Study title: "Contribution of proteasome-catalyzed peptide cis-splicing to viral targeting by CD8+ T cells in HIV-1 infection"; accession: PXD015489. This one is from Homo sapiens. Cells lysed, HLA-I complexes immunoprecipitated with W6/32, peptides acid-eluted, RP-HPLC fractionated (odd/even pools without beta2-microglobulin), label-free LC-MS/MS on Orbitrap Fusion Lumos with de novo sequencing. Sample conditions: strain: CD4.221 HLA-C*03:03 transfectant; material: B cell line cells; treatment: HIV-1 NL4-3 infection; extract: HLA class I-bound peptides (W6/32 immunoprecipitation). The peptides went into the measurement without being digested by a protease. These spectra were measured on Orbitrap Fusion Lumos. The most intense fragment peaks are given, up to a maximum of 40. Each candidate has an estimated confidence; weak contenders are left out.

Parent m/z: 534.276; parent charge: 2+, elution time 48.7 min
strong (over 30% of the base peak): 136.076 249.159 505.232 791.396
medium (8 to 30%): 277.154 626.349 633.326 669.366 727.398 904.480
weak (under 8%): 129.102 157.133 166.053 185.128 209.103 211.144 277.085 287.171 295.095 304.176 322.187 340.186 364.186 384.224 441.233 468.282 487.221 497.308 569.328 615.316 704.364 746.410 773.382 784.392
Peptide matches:
  YISAKPLEM(ox) | 99%
Elemental formula: C48H78N10O15S
Bond coverage: 7 of 8
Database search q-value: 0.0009
Taxon: Homo sapiens
Precursor neutral mass: 1066.537 Da
Fragment assignments:
166.05  y1
295.10  y2
505.23  y4
633.33  y5
704.36  y6
791.40  y7
904.48  y8
277.15  b2
364.19  b3
277.09  y2-H2O
441.23  y4-CH4SO
487.22  y4-H2O
569.33  y5-CH4SO
615.32  y5-H2O
727.40  y7-CH4SO
773.38  y7-H2O
249.16  a2
211.14  int(PL)
287.17  int(SAK)
340.19  int(PLE)
384.22  int(SAKP)
468.28  int(KPLE)
136.08  Imm-Y